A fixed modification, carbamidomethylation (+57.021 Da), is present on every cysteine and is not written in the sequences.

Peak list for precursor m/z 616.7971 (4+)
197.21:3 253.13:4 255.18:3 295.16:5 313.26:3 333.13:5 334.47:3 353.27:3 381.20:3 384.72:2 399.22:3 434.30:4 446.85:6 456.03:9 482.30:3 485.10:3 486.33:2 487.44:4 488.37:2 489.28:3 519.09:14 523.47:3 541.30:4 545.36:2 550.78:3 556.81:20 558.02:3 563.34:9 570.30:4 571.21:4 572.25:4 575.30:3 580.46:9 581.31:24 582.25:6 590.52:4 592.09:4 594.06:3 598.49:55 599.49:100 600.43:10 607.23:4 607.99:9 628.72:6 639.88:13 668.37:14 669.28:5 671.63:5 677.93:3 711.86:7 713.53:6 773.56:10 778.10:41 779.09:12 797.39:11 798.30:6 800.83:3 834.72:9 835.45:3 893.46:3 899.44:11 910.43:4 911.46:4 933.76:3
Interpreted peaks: b_15+++ 599.49; b_13++ 778.10; y_5 581.31; b_14+++ 556.81; b_13+++ 519.09; y_6 668.37; b_11++ 639.88; y_7 797.39; b_20+++ 773.56; y_8++ 456.03; b_14++ 834.72; y_5-H2O 563.34; y_5 M+1 582.25; y_7 M+1 798.30; y_6 M+1 669.28; y_3 333.13; y_8 910.43; y_4 434.30
Plausible peptides:
- VVHHEFTLGEEFELESFTGEK	99%
Modifications: none
Formula: C112H162N26O37
Calculated monoisotopic mass: 2463.1594 Da
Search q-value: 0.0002
Protein match: Fatty acid-binding protein, liver (FABP1, F6UL59)
Order not fixed by the main ion series: V1-E11, F12-E13, G19-E20

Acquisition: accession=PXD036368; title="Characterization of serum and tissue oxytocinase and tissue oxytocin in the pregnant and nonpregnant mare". The sample was prepared from Equus caballus. Digestion protease: trypsin. Data acquired on Orbitrap Fusion. Fragments were measured at unit resolution, so match them within 0.5 m/z.